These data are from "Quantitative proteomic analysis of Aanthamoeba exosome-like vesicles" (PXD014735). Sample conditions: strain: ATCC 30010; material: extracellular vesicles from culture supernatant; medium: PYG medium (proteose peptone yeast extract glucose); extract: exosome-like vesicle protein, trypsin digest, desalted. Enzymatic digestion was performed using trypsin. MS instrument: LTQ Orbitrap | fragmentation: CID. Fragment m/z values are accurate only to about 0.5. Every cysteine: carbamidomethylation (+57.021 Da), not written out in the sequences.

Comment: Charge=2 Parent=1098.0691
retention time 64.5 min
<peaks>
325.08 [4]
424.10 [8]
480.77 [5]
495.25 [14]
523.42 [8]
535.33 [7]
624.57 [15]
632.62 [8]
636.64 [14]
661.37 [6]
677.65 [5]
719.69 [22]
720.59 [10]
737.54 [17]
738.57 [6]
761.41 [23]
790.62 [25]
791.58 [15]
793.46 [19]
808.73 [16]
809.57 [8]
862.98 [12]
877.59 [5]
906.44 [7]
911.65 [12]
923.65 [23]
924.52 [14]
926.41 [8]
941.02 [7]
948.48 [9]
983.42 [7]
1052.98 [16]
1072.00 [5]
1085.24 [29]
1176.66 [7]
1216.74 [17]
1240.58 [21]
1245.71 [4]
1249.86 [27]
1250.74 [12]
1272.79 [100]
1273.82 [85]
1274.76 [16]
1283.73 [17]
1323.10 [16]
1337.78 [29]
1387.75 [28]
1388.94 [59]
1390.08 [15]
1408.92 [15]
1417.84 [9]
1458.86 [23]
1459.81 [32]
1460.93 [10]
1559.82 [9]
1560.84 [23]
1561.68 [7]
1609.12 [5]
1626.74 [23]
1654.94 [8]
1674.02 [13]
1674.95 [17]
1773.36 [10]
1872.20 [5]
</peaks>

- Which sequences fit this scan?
  * PVQVVLTADPDFYDIFIDK - 0.99

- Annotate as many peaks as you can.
  b5 = 523.42 | b6 = 636.64 | b7-H2O = 719.69 | b7 = 737.54 | b7 isotope = 738.57 | b8-H2O = 790.62 | b8 = 808.73 | b8 isotope = 809.57 | y15-H2O 2+ = 877.59 | b9 = 923.65 | b9 isotope = 924.52 | y10 = 1272.79 | y10 isotope = 1273.82 | y11 = 1387.75 | a13 = 1417.84 | y12 = 1458.86 | y13 = 1559.82 | b14 = 1560.84 | b14 isotope = 1561.68 | y14-H2O = 1654.94 | b15 = 1674.02 | b15 isotope = 1674.95

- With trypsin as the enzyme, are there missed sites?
  No site was missed.

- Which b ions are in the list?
  b5, b6, b7, b8, b9, b14 and b15.

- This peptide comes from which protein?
  Inosineuridine preferring nucleoside hydrolase family protein (ACA1_101060, L8GG65), residues 315 to 333.

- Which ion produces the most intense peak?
  Ion: y10. m/z: 1272.79. Corresponds to the last 10 residues (PDFYDIFIDK), charge 1+.